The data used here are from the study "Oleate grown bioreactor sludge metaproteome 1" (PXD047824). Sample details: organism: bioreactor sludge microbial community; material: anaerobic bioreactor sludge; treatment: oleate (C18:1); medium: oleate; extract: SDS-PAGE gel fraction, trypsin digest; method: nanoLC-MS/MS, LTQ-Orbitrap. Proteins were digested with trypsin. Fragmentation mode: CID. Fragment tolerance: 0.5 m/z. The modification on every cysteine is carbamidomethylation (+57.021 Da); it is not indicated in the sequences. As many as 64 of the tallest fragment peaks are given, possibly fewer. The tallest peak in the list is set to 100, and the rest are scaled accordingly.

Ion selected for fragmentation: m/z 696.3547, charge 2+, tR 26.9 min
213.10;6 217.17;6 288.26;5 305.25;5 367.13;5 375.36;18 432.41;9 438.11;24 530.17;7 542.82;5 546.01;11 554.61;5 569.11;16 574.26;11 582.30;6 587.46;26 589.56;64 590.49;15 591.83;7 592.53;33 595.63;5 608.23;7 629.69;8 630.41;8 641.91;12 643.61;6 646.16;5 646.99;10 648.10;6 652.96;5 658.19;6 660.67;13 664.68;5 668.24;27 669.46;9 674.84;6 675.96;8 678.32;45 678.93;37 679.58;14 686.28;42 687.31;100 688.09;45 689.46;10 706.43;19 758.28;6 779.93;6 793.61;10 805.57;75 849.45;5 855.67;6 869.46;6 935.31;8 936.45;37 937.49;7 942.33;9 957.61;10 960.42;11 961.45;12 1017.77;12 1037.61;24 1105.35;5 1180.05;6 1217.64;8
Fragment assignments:
213.10  b2
288.26  y2
375.36  y3
432.41  y4
546.01  y10-H2O^2
574.26  y5-H2O
587.46  b6
592.53  y5
646.99  y12^2
686.28  b7
687.31  p-H2O^2
689.46  y6-NH3
706.43  y6
805.57  y7
936.45  y8
937.49  y8 isotope
960.42  b9
1017.77  b10
1037.61  y9
1217.64  b12
Best hit: VLAATMVNCGSLR, highly likely
PTMs: only the fixed ones; Molecular formula: C57H102N18O18S2; Monoisotopic mass: 1390.7061 Da; Error: -8.1 ppm; Explained intensity: 47%; Neutral mass: 1390.695 Da; Specificity: one end was not made by the enzyme; Order not fixed by the main ion series: none